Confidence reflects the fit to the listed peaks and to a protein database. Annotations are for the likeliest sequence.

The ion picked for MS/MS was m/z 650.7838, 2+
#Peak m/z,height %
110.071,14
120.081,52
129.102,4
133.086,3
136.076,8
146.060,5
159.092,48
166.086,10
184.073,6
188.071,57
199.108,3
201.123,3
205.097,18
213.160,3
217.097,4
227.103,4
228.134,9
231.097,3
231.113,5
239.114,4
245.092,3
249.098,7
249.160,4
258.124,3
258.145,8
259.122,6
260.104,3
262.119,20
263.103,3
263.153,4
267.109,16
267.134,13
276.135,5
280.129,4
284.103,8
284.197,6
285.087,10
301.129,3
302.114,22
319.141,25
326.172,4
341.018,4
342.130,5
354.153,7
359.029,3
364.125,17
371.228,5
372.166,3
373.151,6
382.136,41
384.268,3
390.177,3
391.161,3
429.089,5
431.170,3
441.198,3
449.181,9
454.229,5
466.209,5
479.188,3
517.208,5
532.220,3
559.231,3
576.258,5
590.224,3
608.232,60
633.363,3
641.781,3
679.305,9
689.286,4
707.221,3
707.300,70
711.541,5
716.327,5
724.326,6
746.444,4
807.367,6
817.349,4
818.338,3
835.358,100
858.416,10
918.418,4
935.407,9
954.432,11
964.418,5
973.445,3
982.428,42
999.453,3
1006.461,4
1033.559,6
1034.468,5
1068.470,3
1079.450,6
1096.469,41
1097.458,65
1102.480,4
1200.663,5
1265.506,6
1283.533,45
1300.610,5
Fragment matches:
y1	205.097
y2	319.141
y3	466.209
b2	267.109
b3	382.136
b4	479.188
b5	608.232
b6	707.300
b6 2+	354.153
b7	835.358
b8	982.428
b9	1096.469
y2-H2O	301.129
y2-NH3	302.114
y3-NH3	449.181
y4-H2O	576.258
b2-H2O	249.098
b3-H2O	364.125
b5-H2O	590.224
b6-H2O	689.286
b7-H2O	817.349
b7-NH3	818.338
b8-H2O	964.418
b9-NH3	1079.450
a2	239.114
a6	679.305
a7	807.367
a8	954.432
a9	1068.470
p-H2O 2+	641.781
internal PE-CO	199.108
internal PE	227.103
internal VQ	228.134
internal FN	262.119
internal QF	276.135
internal PEV	326.172
internal EDP	342.130
internal QFN	390.177
internal DPEV	441.198
internal PEVQ	454.229
immonium H	110.071
immonium F	120.081
immonium W	159.092
Candidate sequences:
1) HEDPEVQFNW (prob. 99%)
Mods: none
Molecular formula: C59H77N15O19
Monoisotopic mass: 1299.5520 Da
Precursor error: +0.8 ppm
Cleavages seen: 8 of 9
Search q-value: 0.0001
Species: Homo sapiens
Order not fixed by the main ion series: H1-E2

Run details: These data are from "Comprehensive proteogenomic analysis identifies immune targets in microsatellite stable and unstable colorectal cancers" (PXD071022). Organism of origin: Homo sapiens. No protease step here; the peptides were measured undigested. The mass spectrometer was Orbitrap Ascend.